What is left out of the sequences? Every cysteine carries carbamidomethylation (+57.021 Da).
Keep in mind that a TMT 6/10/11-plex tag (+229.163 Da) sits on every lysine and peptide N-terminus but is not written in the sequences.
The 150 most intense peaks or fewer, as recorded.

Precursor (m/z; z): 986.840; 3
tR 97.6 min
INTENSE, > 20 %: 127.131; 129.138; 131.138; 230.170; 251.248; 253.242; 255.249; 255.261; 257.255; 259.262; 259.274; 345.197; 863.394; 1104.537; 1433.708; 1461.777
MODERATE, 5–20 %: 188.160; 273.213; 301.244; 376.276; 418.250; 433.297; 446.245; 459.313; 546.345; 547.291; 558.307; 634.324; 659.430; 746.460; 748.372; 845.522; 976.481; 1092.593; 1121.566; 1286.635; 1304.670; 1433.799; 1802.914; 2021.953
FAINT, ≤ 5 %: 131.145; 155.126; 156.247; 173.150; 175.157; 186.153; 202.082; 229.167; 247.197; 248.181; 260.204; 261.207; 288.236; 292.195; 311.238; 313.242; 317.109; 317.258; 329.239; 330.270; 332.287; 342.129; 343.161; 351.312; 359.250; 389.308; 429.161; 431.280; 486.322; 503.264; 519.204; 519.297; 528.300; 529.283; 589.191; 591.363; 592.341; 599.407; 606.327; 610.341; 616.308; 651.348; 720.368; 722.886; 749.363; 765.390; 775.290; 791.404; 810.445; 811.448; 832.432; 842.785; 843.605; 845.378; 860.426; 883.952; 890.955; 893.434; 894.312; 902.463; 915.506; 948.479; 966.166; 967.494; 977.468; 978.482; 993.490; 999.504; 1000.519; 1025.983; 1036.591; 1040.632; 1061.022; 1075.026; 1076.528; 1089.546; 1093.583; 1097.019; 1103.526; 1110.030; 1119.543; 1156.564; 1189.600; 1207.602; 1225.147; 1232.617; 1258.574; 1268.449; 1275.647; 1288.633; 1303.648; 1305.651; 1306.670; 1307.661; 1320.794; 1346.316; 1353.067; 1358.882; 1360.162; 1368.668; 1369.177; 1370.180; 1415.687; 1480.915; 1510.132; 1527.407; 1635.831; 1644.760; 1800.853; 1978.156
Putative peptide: DTTSNDIQKPEDSCVSLSM(ox)K
Confidence: high, 99%
Mods: oxidation on M19 | Molecular formula: C114[13C]12H211N28[15N]3O45S2 | Monoisotopic mass: 2957.4930 Da | Explained intensity: 43% | Cleavages seen: 13 of 19 | From protein: VWFD domain-containing protein (MGAL_10B075027, A0A8B6DL53) | Protein positions: 1499-1518 | Species: Mytilus galloprovincialis | Residues the ladder does not order: P10-D12, S13-V15, S16-L17, S18-M19
Explained peaks: 127.131: reporter ion, 129.138: reporter ion, 131.138: reporter ion, 131.145: reporter ion, 230.170: tag ion, 317.109: int(SND), 342.129: int(PED), 343.161: int(NDI), 345.197: b1+, 359.250: y1-NH3+, 376.276: y1+, 418.250: a2+, 429.161: int(PEDS), 446.245: b2+, 459.313: y2-CH4SO+, 519.297: a3+, 529.283: b3-H2O+, 546.345: y3-CH4SO+, 547.291: b3+, 589.191: int(PEDSC), 599.407: int(IQK), 606.327: a4+, 610.341: y3+, 616.308: b4-H2O+, 634.324: b4+, 659.430: y4-CH4SO+, 720.368: a5+, 722.886: b9-NH3++, 746.460: y5-CH4SO+, 748.372: b5+, 749.363: y11++, 845.378: b6-H2O+, 863.394: b6+, 948.479: a7+, 976.481: b7+, 1075.026: b15++, 1092.593: y8-CH4SO+, 1104.537: b8+, 1110.030: b16-NH3++, 1307.661: y19++, 1433.708: y11-CH4SO+, 1802.914: b12+

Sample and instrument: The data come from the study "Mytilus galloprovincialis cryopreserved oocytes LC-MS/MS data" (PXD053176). The sample was obtained from Mytilus galloprovincialis. Experimental condition: material: oocytes; multiplexed conditions: seawater control, DMSO 1.5 M, ethylene glycol 1.5 M, each cryoprotectant with flash freezing or monitored slow freezing; fraction: 4. Proteolytic enzyme: trypsin. Instrument = LTQ Orbitrap Elite.